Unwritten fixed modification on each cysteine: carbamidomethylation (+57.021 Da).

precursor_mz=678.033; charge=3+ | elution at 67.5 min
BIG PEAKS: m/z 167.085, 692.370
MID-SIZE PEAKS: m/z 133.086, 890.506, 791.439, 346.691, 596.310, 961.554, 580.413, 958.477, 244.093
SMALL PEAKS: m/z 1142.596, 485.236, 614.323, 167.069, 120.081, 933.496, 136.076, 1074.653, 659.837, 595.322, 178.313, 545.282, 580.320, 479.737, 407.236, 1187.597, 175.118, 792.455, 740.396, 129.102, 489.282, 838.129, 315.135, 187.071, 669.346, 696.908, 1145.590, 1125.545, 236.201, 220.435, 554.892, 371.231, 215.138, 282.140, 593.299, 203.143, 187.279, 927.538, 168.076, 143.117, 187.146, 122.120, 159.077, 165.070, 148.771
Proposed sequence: DAGAGLLAAAM[Oxidation]IAVVPGYISR, probability 0.99
Mods: oxidation on M11; Elemental formula: C90H150N24O27S; Calculated mass: 2031.0823 Da; Backbone bonds with an ion: 13 of 20; From protein: Dolichyl-diphosphooligosaccharide--protein glycosyltransferase subunit STT3A (STT3A, P46977); Protein positions: 140-160; Residues the ladder does not order: D1-A2, G5-L6, L7-A8, A10-M11, G17-S20
Peak identities:
Imm-Y	136.08
a2	159.08
y1	175.12
b2	187.07
b3	244.09
b4	315.14
y6^2	346.69
b6	485.24
b7-H2O	580.32
y5	595.32
b8	669.35
y6	692.37
b9	740.40
y7	791.44
y8	890.51
b11	958.48
y9	961.55
b13	1142.60

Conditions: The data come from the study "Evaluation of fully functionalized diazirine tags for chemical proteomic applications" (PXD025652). The sample comes from Homo sapiens. Proteolysis: trypsin. Instrument: Orbitrap Fusion Lumos (fragmentation by HCD).